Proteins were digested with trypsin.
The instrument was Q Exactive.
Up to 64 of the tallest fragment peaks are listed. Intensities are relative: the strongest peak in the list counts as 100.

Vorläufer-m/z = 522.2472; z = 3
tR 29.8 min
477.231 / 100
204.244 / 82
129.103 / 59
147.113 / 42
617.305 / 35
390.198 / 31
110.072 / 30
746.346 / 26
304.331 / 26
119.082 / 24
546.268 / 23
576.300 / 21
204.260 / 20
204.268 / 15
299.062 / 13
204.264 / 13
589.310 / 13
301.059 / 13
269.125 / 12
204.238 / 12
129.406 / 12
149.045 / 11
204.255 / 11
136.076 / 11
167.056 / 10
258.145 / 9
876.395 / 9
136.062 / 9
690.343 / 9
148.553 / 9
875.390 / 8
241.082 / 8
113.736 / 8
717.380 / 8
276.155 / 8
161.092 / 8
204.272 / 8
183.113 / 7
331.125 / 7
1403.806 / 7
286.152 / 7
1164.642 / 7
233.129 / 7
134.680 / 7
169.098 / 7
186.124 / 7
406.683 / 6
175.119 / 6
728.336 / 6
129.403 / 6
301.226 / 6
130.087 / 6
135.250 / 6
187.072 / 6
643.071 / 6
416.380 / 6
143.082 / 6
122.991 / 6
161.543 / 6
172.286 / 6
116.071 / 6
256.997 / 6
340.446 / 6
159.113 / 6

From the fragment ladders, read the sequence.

Converting the precursor at m/z 522.2472 (3+) to neutral mass gives 1563.720 Da.

In the y series, reading runs from the C-terminus and begins at water plus a proton (19.018):
y1 147.113: +128.095 = K
y2 276.155: +129.042 = E
y? 390.198: +114.043 = perhaps N, or G + G
y? 477.231: +87.033 = S
y? 576.300: +99.069 = V
y? 690.343: +114.043 = N
Gap between the last y ion and the whole peptide (MH+): 874.38 = residues left unassigned

Starting from a proton (1.007), the b series reads from the N-terminus:
b2 286.152: +285.145 = perhaps E + R, or V + W (order unknown)
b4 546.268: +260.116 = perhaps L/I + M(+15.99), or P + Y (order unknown)
b5 617.305: +71.037 = A
b6 746.346: +129.041 = E
b7 875.390: +129.044 = E

Sequence with mass gaps: <gap 285.145><gap 260.116>AEENVS<gap 114.043>EK.

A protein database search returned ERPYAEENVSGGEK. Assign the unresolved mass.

ER weighs 285.144, for the gap of 285.145.
PY weighs 260.116, for the gap of 260.116.
GG weighs 114.043, for the gap of 114.043.
Whole peptide: calculated 1563.717 Da, measured 1563.720.

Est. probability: 0.99
Fragment ions:
y5	477.231
y1-H2O	129.103
y1	147.113
b5	617.305
y4	390.198
b6	746.346
b4	546.268
y6	576.300
a5	589.310
b2-NH3	269.125
imm Y	136.076
y2-H2O	258.145
b7 13C	876.395
y7	690.343
b7	875.390
y2	276.155
int. SGGE	331.125
b2	286.152
b6-H2O	728.336
y1-NH3	130.087